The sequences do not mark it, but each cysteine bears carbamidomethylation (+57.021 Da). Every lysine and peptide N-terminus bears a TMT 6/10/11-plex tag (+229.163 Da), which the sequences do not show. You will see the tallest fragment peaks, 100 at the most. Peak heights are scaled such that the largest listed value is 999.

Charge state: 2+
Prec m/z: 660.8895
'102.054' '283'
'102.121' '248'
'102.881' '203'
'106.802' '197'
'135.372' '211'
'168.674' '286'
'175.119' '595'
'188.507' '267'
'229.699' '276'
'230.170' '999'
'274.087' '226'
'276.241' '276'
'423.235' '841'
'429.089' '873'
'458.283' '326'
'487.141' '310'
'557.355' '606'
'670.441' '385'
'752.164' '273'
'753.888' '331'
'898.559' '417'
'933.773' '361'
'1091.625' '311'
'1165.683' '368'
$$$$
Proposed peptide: IDVLLDTFR (99%)
Modifications: only the fixed ones
Intensity explained: 44%
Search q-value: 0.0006
Source protein: Activating signal cointegrator 1 complex subunit 1 (Ascc1, G3V619)
Position in protein: 206-214
Species: Rattus norvegicus
Measured neutral mass: 1319.764 Da
Marked peaks: 175.12 y_1, 230.17 intact tag, 423.24 y_3, 458.28 b_2, 557.36 b_3, 670.44 b_4, 898.56 b_6

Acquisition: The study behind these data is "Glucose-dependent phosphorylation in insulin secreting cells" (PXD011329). The sample was prepared from Rattus norvegicus. Recorded for this sample: strain: INS-1E; material: cell lysate; medium: Krebs-Ringer bicarbonate HEPES buffer; multiplexed conditions: high glucose 16.7 mM and low glucose 2.5 mM at 5, 30 and 60 min. Enzyme: trypsin. The instrument in this experiment was LTQ Orbitrap Elite.